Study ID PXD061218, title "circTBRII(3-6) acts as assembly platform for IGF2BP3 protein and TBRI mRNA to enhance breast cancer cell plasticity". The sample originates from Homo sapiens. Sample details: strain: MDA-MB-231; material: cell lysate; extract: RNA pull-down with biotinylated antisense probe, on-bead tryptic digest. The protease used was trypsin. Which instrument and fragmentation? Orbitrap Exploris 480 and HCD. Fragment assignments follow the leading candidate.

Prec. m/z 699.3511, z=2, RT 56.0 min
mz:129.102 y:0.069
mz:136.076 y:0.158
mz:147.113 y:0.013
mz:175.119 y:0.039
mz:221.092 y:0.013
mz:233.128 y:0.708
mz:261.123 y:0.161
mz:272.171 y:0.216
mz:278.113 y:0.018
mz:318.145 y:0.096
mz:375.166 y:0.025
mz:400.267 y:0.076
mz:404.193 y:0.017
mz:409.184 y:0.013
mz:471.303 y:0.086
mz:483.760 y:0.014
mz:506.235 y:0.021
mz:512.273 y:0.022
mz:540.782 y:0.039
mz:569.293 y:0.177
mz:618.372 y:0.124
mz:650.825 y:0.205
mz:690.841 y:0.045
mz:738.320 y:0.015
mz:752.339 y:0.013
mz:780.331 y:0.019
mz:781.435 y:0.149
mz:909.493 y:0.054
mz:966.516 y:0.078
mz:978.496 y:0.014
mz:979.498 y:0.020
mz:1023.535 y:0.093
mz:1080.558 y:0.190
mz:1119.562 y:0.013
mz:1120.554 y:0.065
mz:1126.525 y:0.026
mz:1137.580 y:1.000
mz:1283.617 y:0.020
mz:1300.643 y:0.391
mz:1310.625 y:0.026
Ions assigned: 175.12 -> y1 +R, 272.17 -> y2 +P, 400.27 -> y3 +K, 471.30 -> y4 +A, 618.37 -> y5 +F, 781.44 -> y6 +Y, 909.49 -> y7 +Q, 966.52 -> y8 +G, 483.76 -> y8 2+, 1023.54 -> y9 +G, 512.27 -> y9 2+, 1080.56 -> y10 +G, 540.78 -> y10 2+, 1137.58 -> y11 +G, 569.29 -> y11 2+, 1300.64 -> y12 +Y, 650.83 -> y12 2+, 261.12 -> b2 +PY, 318.15 -> b3 +G, 375.17 -> b4 +G, 780.33 -> b8, 1126.53 -> b11 +FAK, 1120.55 -> y11-NH3, 1283.62 -> y12-NH3, 233.13 -> a2, 752.34 -> a8, 690.84 -> parent-NH3 2+, 221.09 -> YG internal, 278.11 -> YGG internal, 136.08 -> immonium Y
Sequence: PYGGGGQYFAKPR
Assignment confidence: very strong
Runners-up: none close
PTMs: none; Molecular formula: C65H92N18O17; Calculated monoisotopic mass: 1396.6888 Da; Precursor error: -0.8 ppm; Share of listed intensity explained: 95%; Observed mass: 1396.688 Da; Cleavage: one end was not made by the enzyme; Order taken from the database: none